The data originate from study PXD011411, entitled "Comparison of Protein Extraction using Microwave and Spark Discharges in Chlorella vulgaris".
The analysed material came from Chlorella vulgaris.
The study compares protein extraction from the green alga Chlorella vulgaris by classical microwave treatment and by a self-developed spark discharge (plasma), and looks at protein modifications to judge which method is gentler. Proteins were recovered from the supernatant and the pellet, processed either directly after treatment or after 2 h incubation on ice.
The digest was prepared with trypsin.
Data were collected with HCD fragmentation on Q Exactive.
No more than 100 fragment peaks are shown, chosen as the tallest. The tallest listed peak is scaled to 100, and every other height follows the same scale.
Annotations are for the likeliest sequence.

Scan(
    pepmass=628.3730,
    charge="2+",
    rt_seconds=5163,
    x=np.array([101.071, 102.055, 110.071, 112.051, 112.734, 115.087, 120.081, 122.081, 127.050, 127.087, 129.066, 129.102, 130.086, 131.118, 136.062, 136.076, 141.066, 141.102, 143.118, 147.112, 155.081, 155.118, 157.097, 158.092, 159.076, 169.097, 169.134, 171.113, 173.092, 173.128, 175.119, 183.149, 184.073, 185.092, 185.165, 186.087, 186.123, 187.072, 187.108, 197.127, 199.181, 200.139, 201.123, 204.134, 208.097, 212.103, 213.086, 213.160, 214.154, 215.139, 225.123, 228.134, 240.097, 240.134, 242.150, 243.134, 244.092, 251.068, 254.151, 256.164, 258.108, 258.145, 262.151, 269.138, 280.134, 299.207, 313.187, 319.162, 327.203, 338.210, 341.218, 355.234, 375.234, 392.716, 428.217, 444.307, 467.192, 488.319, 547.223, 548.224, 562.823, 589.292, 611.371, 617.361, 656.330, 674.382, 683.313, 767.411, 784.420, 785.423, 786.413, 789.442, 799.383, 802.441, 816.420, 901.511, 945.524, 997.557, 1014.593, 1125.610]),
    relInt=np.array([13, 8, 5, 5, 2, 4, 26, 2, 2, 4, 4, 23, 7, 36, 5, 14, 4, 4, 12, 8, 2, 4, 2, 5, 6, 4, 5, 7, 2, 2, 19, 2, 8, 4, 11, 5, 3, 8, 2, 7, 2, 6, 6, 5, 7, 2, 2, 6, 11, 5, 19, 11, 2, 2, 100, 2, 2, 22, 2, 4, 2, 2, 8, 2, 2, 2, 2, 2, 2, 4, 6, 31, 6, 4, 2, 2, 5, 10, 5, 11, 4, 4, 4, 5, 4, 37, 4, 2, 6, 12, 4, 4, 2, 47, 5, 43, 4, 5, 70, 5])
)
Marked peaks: 101.071 -> immonium Q | 102.055 -> immonium E | 158.092 -> y1-NH3 | 159.076 -> internal-GE-CO | 173.128 -> internal-LS-CO | 175.119 -> y1 | 185.165 -> internal-LV-CO | 186.087 -> internal-QG | 187.072 -> internal-GE | 200.139 -> internal-VQ-CO | 201.123 -> internal-LS | 213.160 -> internal-LV | 214.154 -> a2 | 215.139 -> internal-EL-CO | 225.123 -> b2-NH3 | 228.134 -> internal-VQ | 242.150 -> b2 | 243.134 -> internal-EL | 262.151 -> y2 | 338.210 -> b3-NH3 | 341.218 -> internal-QLV | 355.234 -> b3 | 375.234 -> y3 | 392.716 -> y7-H2O²⁺ | 428.217 -> internal-QGEL | 488.319 -> y4 | 562.823 -> y10-H2O²⁺ | 617.361 -> y5 | 674.382 -> y6 | 802.441 -> y7 | 901.511 -> y8 | 997.557 -> y9-NH3 | 1014.593 -> y9
Best hit: LQLVQGELLSR (0.99)
Modifications: none
Chemical formula: C55H98N16O17
Calculated mass: 1254.7296 Da
Mass error: +1.5 ppm
Intensity explained: 59%
Bond coverage: 9 of 10
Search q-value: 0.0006
Source protein: Glycosyl hydrolase family 32 N-terminal domain-containing protein (D9Q98_000488, A0A9D4TYH1)